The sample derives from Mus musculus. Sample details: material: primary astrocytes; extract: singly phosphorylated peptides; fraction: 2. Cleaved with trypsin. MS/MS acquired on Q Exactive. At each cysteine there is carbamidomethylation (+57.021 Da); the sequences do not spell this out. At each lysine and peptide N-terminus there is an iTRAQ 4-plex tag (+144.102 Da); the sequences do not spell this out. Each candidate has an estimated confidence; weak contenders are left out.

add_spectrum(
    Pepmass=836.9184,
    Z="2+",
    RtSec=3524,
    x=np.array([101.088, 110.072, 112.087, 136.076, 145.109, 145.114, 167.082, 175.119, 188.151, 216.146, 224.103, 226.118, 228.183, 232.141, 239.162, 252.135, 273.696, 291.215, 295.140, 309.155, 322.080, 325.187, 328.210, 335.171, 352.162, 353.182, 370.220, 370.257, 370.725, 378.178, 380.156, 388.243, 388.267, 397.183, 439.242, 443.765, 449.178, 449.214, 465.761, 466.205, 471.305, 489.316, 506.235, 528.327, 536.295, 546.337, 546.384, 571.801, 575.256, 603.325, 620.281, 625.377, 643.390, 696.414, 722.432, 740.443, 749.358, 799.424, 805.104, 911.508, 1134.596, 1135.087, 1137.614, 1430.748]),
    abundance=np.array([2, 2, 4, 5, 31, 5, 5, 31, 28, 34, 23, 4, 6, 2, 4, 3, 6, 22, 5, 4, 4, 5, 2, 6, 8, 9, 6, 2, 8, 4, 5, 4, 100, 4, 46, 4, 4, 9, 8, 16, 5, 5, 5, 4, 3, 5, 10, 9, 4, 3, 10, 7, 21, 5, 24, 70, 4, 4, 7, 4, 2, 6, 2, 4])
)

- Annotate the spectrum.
  tag ion (145.109) | a1 (188.151) | b1 (216.146) | int. PGA (226.118) | int. PPG (252.135) | y1 (291.215) | int. NPP (309.155) | int. PGS[+79.9663] (322.080) | int. PPGT (353.182) | b3 (370.220) | y2-H2O (370.257) | y2 (388.267) | int. PGAGN (397.183) | b4-H3PO4 (439.242) | y3-H2O (471.305) | y3 (489.316) | y4-H2O (528.327) | b5-H3PO4 (536.295) | y4 (546.337) | y12-H3PO4^2 (603.325) | y5-H2O (625.377) | y5 (643.390) | y6-H2O (722.432) | y6 (740.443) | y8 (911.508)

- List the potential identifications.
  APGS[+79.9663]PGAGNPPGTPK [firm, 99%]